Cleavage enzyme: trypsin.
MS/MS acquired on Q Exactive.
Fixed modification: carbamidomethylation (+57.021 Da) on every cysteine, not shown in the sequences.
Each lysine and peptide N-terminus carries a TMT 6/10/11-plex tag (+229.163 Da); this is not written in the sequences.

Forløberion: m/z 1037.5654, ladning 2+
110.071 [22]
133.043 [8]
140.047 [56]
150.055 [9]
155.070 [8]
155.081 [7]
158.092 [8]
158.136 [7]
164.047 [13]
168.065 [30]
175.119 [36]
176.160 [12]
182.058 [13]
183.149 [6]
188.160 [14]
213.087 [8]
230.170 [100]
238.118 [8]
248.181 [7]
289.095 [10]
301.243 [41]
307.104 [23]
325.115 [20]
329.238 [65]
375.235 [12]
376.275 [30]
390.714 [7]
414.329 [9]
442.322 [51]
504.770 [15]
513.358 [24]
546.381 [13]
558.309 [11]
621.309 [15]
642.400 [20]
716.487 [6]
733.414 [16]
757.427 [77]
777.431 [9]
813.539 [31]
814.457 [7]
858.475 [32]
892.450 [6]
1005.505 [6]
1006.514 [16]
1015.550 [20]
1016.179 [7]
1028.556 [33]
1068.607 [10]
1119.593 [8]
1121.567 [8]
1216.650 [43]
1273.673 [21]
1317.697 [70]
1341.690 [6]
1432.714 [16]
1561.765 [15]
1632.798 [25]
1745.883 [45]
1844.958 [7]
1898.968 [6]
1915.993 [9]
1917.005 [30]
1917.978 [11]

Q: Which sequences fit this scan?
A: VLAEDTPIGSEVTSVTAR (very strong, 99%)

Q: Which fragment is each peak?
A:
230.170 → cleaved tag
757.427 → b5
1317.697 → y13
329.238 → b1
442.322 → b2
1745.883 → y17
1216.650 → y12
301.243 → a1
175.119 → y1
1028.556 → precursor-H2O^2+
858.475 → b6
1632.798 → y16
513.358 → b3
642.400 → b4
733.414 → y7
1006.514 → y10
1432.714 → y14
1561.765 → y15
1068.607 → b8
414.329 → a2
1119.593 → y11
158.092 → y1-NH3